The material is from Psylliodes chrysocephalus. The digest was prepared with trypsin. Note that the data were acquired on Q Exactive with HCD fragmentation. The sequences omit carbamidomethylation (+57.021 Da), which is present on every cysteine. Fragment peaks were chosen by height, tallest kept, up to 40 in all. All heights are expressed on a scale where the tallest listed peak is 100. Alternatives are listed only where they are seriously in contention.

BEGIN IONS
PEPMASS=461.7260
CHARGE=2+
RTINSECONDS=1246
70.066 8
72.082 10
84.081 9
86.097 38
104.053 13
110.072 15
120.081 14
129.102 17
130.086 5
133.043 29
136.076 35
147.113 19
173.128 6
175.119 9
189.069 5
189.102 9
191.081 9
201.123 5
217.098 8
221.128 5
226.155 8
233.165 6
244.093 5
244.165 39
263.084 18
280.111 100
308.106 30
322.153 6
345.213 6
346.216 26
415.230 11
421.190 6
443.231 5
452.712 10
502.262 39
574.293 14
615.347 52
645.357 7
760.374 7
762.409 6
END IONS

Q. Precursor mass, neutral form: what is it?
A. A neutral mass of 921.437 Da follows from (m/z − 1.00728) × 2.

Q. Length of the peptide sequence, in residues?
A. Residue count: 8.

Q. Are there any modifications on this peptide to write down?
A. No, there is none to report.

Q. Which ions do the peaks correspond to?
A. 70.066: immonium P, 84.081: immonium K-NH3, 86.097: immonium L/I, 120.081: immonium F, 129.102: y1-H2O, 130.086: y1-NH3, 133.043: a1, 147.113: y1, 173.128: internal-LS-CO, 201.123: internal-LS, 226.155: y2-H2O, 244.165: y2, 280.111: a2, 308.106: b2, 415.230: y4, 421.190: b3, 502.262: y5, 615.347: y6, 762.409: y7

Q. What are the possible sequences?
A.
1. CFLSGNPK, probability 99%